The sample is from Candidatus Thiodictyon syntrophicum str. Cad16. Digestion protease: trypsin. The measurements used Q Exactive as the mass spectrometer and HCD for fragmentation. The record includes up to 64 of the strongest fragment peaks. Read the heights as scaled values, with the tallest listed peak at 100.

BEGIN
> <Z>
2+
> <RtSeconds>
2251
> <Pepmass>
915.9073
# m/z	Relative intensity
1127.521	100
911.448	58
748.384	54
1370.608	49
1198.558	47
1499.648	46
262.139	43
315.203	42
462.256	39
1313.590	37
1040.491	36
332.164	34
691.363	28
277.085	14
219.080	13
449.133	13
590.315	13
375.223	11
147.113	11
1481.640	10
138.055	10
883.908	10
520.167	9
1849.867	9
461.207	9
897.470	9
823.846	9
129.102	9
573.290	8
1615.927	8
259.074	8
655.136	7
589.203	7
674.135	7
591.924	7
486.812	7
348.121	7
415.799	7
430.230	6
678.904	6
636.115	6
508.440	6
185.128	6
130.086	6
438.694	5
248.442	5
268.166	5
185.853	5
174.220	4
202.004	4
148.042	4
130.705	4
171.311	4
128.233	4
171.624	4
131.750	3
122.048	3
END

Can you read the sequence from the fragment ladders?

The precursor's neutral mass is 1829.800 Da, given m/z 915.9073 and charge 2+.

y series, reading in from the C-terminus, initial value water plus a proton (19.018):
y1 147.113: +128.095 = K
y2 262.139: +115.026 = D
y3 375.223: +113.084 = L/I
y4 462.256: +87.033 = S
y5 590.315: +128.059 = Q
y6 691.363: +101.048 = T
y7 748.384: +57.021 = G
y8 911.448: +163.064 = Y
y9 1040.491: +129.043 = E
y10 1127.521: +87.030 = S
y11 1198.558: +71.037 = A
y12 1313.590: +115.032 = D
y13 1370.608: +57.018 = G
y14 1499.648: +129.040 = E
Difference between MH+ and the last y ion: 331.16 = unidentified residues

b ions in order from the N-terminus, measured from a proton (1.007):
b2 185.128: +184.121 = a gap that fits A + L/I (order open)
b3 332.164: +147.036 = M(+15.99)
b4 461.207: +129.043 = E

Partial sequence: {184.121}M(ox)EGDASEYGTQSLDK. Leu and Ile weigh the same, so both are written L.

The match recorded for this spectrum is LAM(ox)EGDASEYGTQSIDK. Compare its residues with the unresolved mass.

184.121 = LA (calculated 184.121)
Its calculated mass is 1829.799 Da, and the precursor gives 1829.800.

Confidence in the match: confident
Fragment annotation: y(1) at 147.11, y(2) at 262.14, y(3) at 375.22, y(4) at 462.26, y(5) at 590.32, y(6) at 691.36, y(7) at 748.38, y(8) at 911.45, y(9) at 1040.49, y(10) at 1127.52, y(11) at 1198.56, y(12) at 1313.59, y(13) at 1370.61, y(14) at 1499.65, y(15)++ at 823.85, b(2) at 185.13, b(3) at 332.16, b(4) at 461.21, y(1)-H2O at 129.10, y(1)-NH3 at 130.09, y(5)-NH3 at 573.29, y(14)-H2O at 1481.64, b(3)-CH4SO at 268.17, parent-CH4SO++ at 883.91, internal AM(ox) at 219.08, internal M(ox)E-H2O at 259.07, internal M(ox)E at 277.09, internal AM(ox)E at 348.12, internal TQSI at 430.23, internal M(ox)EGD at 449.13